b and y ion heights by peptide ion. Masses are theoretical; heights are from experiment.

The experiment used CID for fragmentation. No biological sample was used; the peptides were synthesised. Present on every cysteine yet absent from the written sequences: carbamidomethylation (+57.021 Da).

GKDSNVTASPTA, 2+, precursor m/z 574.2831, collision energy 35
186.124	2	b2
191.103	4	y2
288.155	55	y3
301.151	2	b3
375.187	52	y4
388.183	2	b4
446.225	13	y5
479.235	7	b10^2+
502.226	9	b5
529.759	39	b11^2+
545.772	5	y11^2+
547.272	100	y6
601.294	82	b6
646.341	11	y7
702.342	30	b7
760.384	3	y8
773.379	68	b8
847.416	2	y9
860.411	85	b9
957.464	2	b10
962.443	4	y10

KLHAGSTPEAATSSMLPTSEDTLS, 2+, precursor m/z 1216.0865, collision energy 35
379.245	1	b3
450.282	1	b4
594.336	2	b6
651.283	1	y6
695.383	8	b7
792.436	3	b8
840.425	2	b17^2+
849.384	45	y8
890.949	2	b18^2+
921.479	8	b9
934.465	2	b19^2+
962.468	13	y9
992.516	9	b10
998.986	7	b20^2+
1056.499	17	b21^2+
1063.553	12	b11
1093.508	8	y10
1095.497	1	y22^2+
1107.023	13	b22^2+
1152.039	7	y23^2+
1163.565	70	b23^2+
1164.601	12	b12
1180.540	8	y11
1251.633	7	b13
1267.572	2	y12
1338.665	4	b14
1368.620	3	y13
1439.657	2	y14
1469.705	17	b15
1510.694	1	y15
1582.789	100	b16
1736.789	8	y17
1780.890	2	b18
1837.837	1	y18
1981.891	2	y20

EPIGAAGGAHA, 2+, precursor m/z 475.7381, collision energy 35
227.114	9	y2
242.119	6	y6^2+
298.151	3	y3
306.148	1	y8^2+
340.187	1	b3
355.172	11	y4
397.208	2	b4
411.217	2	y10^2+
412.194	87	y5
431.214	38	b10^2+
468.245	9	b5
483.231	100	y6
539.282	2	b6
554.268	13	y7
596.304	2	b7
611.290	38	y8
724.374	7	y9
821.426	1	y10
861.421	2	b10

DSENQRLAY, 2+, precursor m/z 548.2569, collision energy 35
182.081	41	y1
253.118	15	y2
366.202	3	y3
422.201	5	b7^2+
447.227	5	y7^2+
457.720	100	b8^2+
490.743	3	y8^2+
522.303	10	y4
650.362	5	y5
730.311	5	b6
764.405	8	y6
843.396	23	b7
914.433	51	b8